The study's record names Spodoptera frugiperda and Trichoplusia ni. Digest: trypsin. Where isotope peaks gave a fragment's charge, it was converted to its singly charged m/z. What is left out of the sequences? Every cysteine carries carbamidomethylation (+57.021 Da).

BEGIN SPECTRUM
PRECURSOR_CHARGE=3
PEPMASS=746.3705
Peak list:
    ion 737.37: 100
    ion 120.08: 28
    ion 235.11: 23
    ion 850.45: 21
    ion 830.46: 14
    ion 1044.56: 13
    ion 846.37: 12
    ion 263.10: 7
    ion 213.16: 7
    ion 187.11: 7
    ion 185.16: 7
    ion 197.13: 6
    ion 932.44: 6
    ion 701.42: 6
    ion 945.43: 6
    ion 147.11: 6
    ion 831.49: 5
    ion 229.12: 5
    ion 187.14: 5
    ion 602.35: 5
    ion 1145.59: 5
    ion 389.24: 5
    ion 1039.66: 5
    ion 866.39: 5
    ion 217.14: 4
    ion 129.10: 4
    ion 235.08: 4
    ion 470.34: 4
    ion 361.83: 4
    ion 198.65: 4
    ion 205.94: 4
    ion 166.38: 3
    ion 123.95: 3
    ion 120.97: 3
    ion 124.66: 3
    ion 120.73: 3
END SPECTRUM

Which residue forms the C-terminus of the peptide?
It is lysine (K).

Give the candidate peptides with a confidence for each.
* DFNPDKEVFTDVEVNVLEK (confident)

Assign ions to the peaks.
mz,ion
147.11,y(1)+ +K
389.24,y(3)+ +LE
602.35,y(5)+ +NV
701.42,y(6)+ +V
830.46,y(7)+ +E
1044.56,y(9)+ +DV
1145.59,y(10)+ +T
263.10,b(2)+ +DF
846.37,b(7)+
945.43,b(8)+ +V
129.10,y(1)-H2O+
866.39,b(15)-H2O++
235.11,a(2)+
120.08,immonium F

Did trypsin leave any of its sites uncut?
1 missed: after K6.

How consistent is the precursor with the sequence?
The deviation from the calculated m/z of 746.3706 is -0.1 ppm.

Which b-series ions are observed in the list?
b2, b7 and b8.